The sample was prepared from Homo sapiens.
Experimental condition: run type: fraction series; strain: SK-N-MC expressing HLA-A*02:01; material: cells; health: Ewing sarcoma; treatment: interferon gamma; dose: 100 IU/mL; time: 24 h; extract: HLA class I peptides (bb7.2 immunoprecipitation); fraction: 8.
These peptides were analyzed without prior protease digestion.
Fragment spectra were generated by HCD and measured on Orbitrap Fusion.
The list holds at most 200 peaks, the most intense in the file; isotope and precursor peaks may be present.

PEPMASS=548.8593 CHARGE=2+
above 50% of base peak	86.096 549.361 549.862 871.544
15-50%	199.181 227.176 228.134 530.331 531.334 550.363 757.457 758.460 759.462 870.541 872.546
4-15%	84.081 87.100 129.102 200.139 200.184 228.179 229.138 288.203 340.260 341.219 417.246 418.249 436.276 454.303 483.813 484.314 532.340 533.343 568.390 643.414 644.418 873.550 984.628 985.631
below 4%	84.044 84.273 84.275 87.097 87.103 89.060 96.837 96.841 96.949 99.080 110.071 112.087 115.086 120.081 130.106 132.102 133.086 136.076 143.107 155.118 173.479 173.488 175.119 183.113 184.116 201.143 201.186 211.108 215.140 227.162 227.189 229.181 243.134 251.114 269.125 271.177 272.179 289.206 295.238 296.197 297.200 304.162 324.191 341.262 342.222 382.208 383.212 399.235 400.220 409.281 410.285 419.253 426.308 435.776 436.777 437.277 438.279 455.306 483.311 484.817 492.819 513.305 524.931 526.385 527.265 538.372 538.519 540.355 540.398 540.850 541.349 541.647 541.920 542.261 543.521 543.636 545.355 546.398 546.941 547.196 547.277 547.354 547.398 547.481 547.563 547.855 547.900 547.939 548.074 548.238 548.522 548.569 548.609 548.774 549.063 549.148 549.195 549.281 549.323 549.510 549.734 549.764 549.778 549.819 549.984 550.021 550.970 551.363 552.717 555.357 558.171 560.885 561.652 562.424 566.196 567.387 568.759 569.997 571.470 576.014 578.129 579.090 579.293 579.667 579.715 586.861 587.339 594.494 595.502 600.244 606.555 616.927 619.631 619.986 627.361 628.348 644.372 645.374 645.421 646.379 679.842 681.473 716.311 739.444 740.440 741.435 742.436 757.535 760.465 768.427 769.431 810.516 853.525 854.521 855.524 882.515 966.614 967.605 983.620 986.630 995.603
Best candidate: ILLNIIERL (99%)
PTMs: none
Molecular formula: C51H93N13O13
Monoisotopic mass: 1095.7016 Da
Precursor error: +2.2 ppm
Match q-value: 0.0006
Protein: Tuberin (TSC2, P49815)
Order not fixed by the main ion series: none
Annotated peaks:
  86.096 imm. L/I
  199.181 a2
  227.176 b2
  530.331 y4
  757.457 y6
  870.541 y7
  228.134 internal-LN
  200.184 a2 M+1
  87.100 imm. L/I M+1
  228.179 b2 M+1
  417.246 y3
  643.414 y5
  341.219 internal-LLN
  200.139 internal-LN-CO
  288.203 y2
  229.138 internal-LN M+1
  340.260 b3
  454.303 b4
  342.222 internal-LLN M+1
  84.044 imm. E-H2O
  567.387 b5
  271.177 y2-NH3
  112.087 imm. R-NH3
  341.262 b3 M+1
  243.134 internal-IE
  229.181 b2 M+2
  400.220 y3-NH3
  132.102 y1
  983.620 y8
  483.311 b8++
  399.235 y3-H2O
  201.143 internal-LN-CO M+1
  426.308 a4
  215.140 internal-IE-CO
  435.776 y7++
  739.444 y6-H2O
  201.186 a2 M+2
  272.179 y2-NH3 M+1
  513.305 y4-NH3